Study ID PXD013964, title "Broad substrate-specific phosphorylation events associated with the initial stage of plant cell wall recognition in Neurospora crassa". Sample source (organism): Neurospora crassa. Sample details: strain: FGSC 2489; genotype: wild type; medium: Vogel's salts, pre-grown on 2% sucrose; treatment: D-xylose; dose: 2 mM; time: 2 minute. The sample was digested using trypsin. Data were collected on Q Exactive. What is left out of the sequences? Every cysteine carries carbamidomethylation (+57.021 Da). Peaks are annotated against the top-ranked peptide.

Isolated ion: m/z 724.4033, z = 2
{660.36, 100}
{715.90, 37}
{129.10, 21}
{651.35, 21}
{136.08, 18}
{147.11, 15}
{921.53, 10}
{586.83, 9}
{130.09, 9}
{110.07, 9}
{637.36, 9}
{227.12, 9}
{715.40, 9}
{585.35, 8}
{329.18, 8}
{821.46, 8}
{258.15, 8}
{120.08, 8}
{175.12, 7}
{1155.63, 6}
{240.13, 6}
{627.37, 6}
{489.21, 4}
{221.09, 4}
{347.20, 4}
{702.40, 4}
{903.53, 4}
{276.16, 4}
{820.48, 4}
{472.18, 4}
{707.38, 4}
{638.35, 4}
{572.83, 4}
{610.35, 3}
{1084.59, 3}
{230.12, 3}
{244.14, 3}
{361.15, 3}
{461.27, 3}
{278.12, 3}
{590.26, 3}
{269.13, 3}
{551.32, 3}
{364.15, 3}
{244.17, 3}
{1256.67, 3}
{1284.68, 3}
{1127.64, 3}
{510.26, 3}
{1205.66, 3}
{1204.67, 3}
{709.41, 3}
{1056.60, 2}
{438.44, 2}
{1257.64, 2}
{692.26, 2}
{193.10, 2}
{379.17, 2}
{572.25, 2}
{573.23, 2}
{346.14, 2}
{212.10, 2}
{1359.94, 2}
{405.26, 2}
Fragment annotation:
m/z 147.11: y1
m/z 276.16: y2
m/z 347.20: y3
m/z 510.26: y4
m/z 821.46: y7
m/z 1204.67: y10
m/z 244.14: b2
m/z 627.37: b5
m/z 551.32: b9^2
m/z 586.83: b10^2
m/z 651.35: b11^2
m/z 129.10: y1-H2O
m/z 130.09: y1-NH3
m/z 258.15: y2-H2O
m/z 329.18: y3-H2O
m/z 227.12: b2-NH3
m/z 610.35: b5-NH3
m/z 820.48: b7-NH3
m/z 921.53: b8-NH3
m/z 461.27: b8-NH3^2
m/z 1084.59: b9-NH3
m/z 1155.63: b10-NH3
m/z 1284.68: b11-NH3
m/z 715.40: precursor-H2O^2
m/z 715.90: precursor-NH3^2
m/z 346.14: internal-YAE-H2O
m/z 364.15: internal-YAE
m/z 136.08: immonium Y
ID: SRLNRPLTYAEK - 0.99
Precursor error: -1.6 ppm
Explained intensity: 50%
Backbone bonds with an ion: 6 of 11
Organism: Neurospora crassa